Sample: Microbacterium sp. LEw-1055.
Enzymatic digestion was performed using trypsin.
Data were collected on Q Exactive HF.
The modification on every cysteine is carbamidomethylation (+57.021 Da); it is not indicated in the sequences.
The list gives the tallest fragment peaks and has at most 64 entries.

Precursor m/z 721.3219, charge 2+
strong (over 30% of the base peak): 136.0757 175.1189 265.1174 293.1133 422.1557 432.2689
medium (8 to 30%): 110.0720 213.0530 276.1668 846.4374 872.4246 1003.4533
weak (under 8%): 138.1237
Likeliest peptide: YEEMAAEADRTR
Confidence: 90%
Close rivals: nothing close
Mods: none
Chemical formula: C58H92N18O23S
Calculated monoisotopic mass: 1440.6303 Da
Error: -0.8 ppm
Share of listed intensity explained: 89%
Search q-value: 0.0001
Order not fixed by the main ion series: Y1-E2, M4-D9
Peak labels: 136.08 [imm. Y], 293.11 [b2], 265.12 [a2], 175.12 [y1], 432.27 [y3], 422.16 [b3], 276.17 [y2], 872.42 [y8-NH3]